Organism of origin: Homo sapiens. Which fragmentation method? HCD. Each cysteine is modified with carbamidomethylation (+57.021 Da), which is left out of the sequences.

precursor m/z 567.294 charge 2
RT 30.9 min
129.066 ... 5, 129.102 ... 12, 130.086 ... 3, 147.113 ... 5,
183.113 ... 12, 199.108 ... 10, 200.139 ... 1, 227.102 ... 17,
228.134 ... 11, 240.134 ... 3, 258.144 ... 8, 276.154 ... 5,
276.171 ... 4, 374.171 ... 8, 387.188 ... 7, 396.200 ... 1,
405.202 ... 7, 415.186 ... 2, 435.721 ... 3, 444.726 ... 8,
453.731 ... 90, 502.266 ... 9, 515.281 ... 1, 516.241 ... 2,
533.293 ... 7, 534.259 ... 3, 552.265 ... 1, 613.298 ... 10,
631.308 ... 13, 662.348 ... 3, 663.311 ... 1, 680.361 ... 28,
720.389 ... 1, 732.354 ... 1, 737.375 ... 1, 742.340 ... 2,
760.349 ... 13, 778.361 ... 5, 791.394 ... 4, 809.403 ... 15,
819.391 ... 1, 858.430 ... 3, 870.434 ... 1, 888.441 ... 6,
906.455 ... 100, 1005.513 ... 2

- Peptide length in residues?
  Peptide length = 10 residues.

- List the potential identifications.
  GAVPEFKEEK, high

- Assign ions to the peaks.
  129.07 [b2], 129.10 [y1-H2O], 130.09 [y1-NH3], 147.11 [y1], 199.11 [int. PE-CO], 200.14 [a3], 227.10 [int. PE], 228.13 [b3], 258.14 [y2-H2O], 276.15 [y2], 276.17 [int. FK], 374.17 [int. PEF], 387.19 [y3-H2O], 396.20 [y6-H2O(2+)], 405.20 [y3], 444.73 [y7-H2O(2+)], 453.73 [y7(2+)], 502.27 [int. PEFK], 515.28 [y4-H2O], 533.29 [y4], 534.26 [int. EFKE], 631.31 [int. PEFKE], 662.35 [y5-H2O], 680.36 [y5], 760.35 [int. PEFKEE], 791.39 [y6-H2O], 809.40 [y6], 858.43 [b8], 888.44 [y7-H2O], 906.46 [y7]